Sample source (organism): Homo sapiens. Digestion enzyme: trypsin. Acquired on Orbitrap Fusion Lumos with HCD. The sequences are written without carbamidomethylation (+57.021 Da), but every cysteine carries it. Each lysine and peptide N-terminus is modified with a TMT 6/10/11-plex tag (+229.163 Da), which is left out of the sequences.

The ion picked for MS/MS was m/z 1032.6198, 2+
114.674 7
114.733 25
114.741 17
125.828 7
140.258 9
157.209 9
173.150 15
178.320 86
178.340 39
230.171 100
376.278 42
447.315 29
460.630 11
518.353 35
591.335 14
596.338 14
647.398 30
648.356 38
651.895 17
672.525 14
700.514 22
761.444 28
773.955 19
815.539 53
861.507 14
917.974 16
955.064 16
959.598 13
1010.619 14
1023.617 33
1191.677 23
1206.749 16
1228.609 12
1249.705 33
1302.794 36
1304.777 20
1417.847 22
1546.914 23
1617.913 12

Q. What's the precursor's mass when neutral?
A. A neutral mass of 2063.225 Da follows from (m/z − 1.00728) × 2.

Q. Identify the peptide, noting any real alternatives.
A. LKDGSTMLIEAAK (confidence 99%)

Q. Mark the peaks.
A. 376.278: y1; 447.315: y2; 518.353: y3; 647.398: y4; 1249.705: y10; 861.507: y12 2+; 700.514: b2; 815.539: b3; 959.598: b5; 1191.677: b7; 596.338: b7 2+; 1304.777: b8; 1417.847: b9; 1546.914: b10; 773.955: b10 2+; 1617.913: b11; 672.525: a2; 1023.617: p-H2O 2+; 230.171: cleaved tag

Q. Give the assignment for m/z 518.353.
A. That's y3 at m/z 518.353, in other words the last 3 residues (AAK), charge 1+.

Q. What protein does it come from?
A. Ankyrin repeat and KH domain-containing protein 1 (ANKHD1, Q8IWZ3), residues 665 to 677; the same sequence is also encoded elsewhere (other genes: 1).

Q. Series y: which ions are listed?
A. y1, y2, y3, y4, y10 and y12.